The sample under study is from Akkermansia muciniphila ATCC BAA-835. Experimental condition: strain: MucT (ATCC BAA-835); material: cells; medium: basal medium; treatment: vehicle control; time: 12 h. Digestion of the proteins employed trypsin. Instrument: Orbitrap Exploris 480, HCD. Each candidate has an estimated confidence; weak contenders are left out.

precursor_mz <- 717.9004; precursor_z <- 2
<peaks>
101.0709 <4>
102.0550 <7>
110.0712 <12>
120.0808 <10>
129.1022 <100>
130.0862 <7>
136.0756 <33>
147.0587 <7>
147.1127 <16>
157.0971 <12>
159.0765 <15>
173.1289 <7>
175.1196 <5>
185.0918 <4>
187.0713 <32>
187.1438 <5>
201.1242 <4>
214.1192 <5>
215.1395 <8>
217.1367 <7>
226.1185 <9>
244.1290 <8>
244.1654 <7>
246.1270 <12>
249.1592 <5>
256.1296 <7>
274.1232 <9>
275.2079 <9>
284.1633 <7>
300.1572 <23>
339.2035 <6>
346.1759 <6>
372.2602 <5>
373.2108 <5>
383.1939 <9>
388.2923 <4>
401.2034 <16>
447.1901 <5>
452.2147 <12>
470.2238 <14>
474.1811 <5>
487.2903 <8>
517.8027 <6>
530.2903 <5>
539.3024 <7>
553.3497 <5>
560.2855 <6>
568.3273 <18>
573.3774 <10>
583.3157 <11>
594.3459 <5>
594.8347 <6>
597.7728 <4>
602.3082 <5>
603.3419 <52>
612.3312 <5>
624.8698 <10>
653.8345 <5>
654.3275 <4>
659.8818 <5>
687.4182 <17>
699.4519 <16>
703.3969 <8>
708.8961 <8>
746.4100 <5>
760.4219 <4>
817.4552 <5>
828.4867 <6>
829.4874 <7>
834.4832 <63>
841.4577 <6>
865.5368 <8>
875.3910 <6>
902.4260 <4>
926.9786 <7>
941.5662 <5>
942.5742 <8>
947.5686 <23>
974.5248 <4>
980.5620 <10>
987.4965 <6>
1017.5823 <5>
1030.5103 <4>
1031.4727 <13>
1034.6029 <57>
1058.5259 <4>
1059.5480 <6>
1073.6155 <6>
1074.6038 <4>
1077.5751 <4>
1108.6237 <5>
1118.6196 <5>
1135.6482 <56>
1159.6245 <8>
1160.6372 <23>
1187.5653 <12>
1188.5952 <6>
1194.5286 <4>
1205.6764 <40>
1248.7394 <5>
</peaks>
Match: DALTSIFNGQIKK, probability 0.99
Mods: none | Chemical formula: C64H107N17O20 | Theoretical neutral mass: 1433.7878 Da | Source protein: Glutamine amidotransferase class-II (Amuc_0458, B2UNI4) | Residues: 77-89 | Protein's organism: Akkermansia muciniphila | Order not fixed by the main ion series: D1-A2, G9-Q10
Peak identities: 101.07 = immonium Q | 120.08 = immonium F | 129.10 = y1-H2O | 130.09 = y1-NH3 | 147.11 = y1 | 159.08 = a2 | 187.07 = b2 | 275.21 = y2 | 300.16 = b3 | 373.21 = a4 | 383.19 = b4-H2O | 388.29 = y3 | 401.20 = b4 | 470.22 = b5-H2O | 517.80 = y9++ | 568.33 = y10++ | 573.38 = y5 | 624.87 = y11++ | 687.42 = y6 | 708.90 = p-H2O++ | 817.46 = y7-NH3 | 834.48 = y7 | 902.43 = b9-NH3 | 947.57 = y8 | 1017.58 = y9-NH3 | 1034.60 = y9 | 1118.62 = y10-NH3 | 1135.65 = y10 | 1248.74 = y11